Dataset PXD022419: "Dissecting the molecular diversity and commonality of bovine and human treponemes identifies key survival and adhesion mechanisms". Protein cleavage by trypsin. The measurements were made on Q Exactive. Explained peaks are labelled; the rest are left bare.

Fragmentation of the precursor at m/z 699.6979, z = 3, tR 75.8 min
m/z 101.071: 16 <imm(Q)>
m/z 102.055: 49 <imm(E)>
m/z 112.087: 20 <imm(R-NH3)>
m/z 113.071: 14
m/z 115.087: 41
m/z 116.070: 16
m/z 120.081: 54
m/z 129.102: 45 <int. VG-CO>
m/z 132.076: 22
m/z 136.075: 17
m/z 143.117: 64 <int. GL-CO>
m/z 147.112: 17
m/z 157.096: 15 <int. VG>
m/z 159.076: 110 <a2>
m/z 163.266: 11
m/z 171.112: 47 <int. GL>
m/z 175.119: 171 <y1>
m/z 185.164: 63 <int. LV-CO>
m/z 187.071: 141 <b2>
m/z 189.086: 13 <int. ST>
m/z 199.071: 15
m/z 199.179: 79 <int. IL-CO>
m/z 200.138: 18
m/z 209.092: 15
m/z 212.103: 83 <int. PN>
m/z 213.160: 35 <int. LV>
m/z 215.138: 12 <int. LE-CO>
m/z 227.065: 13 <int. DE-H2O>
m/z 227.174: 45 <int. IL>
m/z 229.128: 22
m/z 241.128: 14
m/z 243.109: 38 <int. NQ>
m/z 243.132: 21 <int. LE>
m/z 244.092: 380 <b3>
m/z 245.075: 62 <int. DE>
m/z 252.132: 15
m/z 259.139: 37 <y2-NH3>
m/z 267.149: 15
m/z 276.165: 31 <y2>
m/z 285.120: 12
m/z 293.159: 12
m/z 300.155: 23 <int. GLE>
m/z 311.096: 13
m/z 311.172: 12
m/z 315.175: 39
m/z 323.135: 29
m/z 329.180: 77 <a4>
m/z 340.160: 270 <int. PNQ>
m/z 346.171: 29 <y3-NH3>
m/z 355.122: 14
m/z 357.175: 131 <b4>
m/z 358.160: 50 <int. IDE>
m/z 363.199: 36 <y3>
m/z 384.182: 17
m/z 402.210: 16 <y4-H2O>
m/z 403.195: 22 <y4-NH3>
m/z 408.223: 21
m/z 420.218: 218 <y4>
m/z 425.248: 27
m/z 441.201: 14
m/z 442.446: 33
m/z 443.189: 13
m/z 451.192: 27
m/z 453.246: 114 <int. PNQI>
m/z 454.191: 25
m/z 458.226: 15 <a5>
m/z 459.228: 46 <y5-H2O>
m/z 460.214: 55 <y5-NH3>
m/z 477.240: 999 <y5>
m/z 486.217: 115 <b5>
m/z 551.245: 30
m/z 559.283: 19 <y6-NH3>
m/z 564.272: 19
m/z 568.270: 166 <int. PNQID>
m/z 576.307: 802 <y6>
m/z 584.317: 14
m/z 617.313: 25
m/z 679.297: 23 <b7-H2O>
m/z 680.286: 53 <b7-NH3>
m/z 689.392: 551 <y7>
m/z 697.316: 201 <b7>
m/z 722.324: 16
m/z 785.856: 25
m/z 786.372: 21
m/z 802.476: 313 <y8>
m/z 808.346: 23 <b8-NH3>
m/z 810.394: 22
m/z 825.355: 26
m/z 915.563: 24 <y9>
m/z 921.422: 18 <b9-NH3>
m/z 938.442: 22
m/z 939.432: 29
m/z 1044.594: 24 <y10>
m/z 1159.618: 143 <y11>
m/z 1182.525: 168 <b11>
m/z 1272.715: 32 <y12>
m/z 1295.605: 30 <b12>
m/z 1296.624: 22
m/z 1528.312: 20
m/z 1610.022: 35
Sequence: DAGLEPNQIDEILLVGGSTR
Reliability: 99%
Chemical formula: C89H149N25O33 | Monoisotopic mass: 2096.0750 Da | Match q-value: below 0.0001 | From protein: Chaperone protein DnaK (dnaK, A0AA87TFF2) | Position in protein: 319-338